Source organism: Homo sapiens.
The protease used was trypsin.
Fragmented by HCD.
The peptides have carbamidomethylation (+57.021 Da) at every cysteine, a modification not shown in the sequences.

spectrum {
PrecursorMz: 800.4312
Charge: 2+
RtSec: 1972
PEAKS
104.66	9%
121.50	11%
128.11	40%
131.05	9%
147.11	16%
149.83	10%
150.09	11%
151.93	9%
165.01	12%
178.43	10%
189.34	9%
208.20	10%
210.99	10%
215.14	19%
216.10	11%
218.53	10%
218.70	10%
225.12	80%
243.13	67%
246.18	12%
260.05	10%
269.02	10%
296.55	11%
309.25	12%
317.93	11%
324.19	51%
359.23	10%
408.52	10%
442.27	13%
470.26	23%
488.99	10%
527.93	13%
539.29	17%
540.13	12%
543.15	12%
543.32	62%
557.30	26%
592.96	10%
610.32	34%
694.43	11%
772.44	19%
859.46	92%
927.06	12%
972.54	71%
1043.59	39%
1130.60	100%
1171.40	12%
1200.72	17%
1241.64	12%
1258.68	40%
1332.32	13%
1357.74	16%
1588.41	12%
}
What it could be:
  [Acetyl]-LSVQSAISTQPEAVK (0.99)
Modified residues: acetylation on the N-terminus; Monoisotopic mass: 1598.8516 Da; Protein match: Microtubule-actin cross-linking factor 1, isoforms 1/2/3/4/5 (MACF1, Q9UPN3); Organism: Homo sapiens; Residues the ladder does not order: L1-S2, T9-Q10, P11-A13
Identified fragments:
a1 128.11
y1 147.11
a2 215.14
int(QS) 216.10
b2-H2O 225.12
b2 243.13
y2 246.18
b3-H2O 324.19
a4 442.27
b4 470.26
b5-H2O 539.29
y5 543.32
b5 557.30
b6-H2O 610.32
y7 772.44
y8 859.46
y9 972.54
y10 1043.59
y11 1130.60
y12-NH3 1241.64
y12 1258.68
y13 1357.74